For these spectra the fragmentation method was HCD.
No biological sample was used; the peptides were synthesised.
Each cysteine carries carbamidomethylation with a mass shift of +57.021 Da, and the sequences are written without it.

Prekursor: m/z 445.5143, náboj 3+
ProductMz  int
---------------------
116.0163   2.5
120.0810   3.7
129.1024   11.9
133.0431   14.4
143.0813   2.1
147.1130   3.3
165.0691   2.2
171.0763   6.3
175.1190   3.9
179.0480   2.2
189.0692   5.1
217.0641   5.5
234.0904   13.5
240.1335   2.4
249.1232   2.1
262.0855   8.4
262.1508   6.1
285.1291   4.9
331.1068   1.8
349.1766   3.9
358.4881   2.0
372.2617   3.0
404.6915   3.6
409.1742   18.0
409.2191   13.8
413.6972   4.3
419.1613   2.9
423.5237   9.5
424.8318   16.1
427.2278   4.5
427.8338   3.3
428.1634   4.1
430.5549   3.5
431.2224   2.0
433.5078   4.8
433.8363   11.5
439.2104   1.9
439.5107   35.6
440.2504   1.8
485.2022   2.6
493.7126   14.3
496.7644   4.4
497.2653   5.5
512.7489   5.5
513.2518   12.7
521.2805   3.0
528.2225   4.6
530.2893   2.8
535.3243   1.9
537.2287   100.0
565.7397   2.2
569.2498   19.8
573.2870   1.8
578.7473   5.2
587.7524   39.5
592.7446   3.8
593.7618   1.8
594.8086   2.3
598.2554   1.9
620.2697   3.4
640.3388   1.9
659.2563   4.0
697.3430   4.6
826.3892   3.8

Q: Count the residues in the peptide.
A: A total of 10 residues.

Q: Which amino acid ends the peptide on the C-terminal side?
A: Arginine, R.

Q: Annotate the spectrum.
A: imm. F 120.0810 | a1 133.0431 | y1 175.1190 | a2 234.0904 | b2 262.0855 | y2 262.1508 | y4(2+) 285.1291 | b3-H2O 331.1068 | y5(2+) 349.1766 | y8(3+) 358.4881 | y6-H2O(2+) 404.6915 | y3 409.2191 | y6(2+) 413.6972 | precursor-H2O(3+) 439.5107 | y7-NH3(2+) 485.2022 | y7(2+) 493.7126 | y8-H2O(2+) 528.2225 | y8(2+) 537.2287 | y4 569.2498 | y9-H2O(2+) 578.7473 | y9(2+) 587.7524 | y5 697.3430 | y6 826.3892

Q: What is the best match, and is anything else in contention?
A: CTSCEKCFSR
How sure: 0.99
Lower-ranked matches: none